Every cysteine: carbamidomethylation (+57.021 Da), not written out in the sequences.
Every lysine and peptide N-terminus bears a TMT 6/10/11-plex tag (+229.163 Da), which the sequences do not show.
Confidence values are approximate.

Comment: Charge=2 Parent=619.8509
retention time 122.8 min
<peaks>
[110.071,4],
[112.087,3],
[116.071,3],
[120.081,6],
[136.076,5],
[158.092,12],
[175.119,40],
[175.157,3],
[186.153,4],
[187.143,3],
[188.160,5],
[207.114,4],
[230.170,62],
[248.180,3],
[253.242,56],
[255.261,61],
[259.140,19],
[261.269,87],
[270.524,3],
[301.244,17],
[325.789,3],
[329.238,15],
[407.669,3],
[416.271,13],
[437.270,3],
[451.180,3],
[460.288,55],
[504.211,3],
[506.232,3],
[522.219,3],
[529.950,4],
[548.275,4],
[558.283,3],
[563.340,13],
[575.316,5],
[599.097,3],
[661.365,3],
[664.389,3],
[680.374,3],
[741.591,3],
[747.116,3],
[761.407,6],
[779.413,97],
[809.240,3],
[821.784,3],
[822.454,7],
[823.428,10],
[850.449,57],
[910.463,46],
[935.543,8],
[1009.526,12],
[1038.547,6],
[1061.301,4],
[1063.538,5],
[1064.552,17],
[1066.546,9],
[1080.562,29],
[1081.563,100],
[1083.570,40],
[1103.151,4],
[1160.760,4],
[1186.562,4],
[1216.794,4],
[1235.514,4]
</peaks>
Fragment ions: 175.119 [y1 +R]; 460.288 [y4 +ALT]; 575.316 [y5 +D]; 823.428 [y7 +FT]; 910.463 [y8 +S]; 329.238 [b1 +V]; 416.271 [b2 +S]; 563.340 [b3 +F]; 664.389 [b4 +T]; 779.413 [b5 +D]; 850.449 [b6 +A]; 158.092 [y1-NH3]; 259.140 [y2-NH3]; 558.283 [y5-NH3]; 761.407 [b5-H2O]; 301.244 [a1]; 822.454 [a6]; 451.180 [internal SFTD]; 112.087 [imm. R-NH3]; 120.081 [imm. F]; 230.170 [whole tag]
Top candidate: VSFTDALTR [99%]
Mods: only the fixed ones
Calculated mass: 1237.6869 Da
Precursor error: +0.2 ppm
Share of listed intensity explained: 48%
Backbone bonds with an ion: 7 of 8
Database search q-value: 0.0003
Taxon: Mytilus galloprovincialis

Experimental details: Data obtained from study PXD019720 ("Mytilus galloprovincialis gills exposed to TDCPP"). organism=Mytilus galloprovincialis. Recorded for this sample: run type: fraction series; material: gills; mixed conditions: control, solvent control (acetone) and TDCPP 10 µg/L at 7 and 28 days; extract: high pH reversed-phase peptide fraction; fraction: fraction 6. Digest: trypsin. MS/MS acquired on LTQ Orbitrap Elite.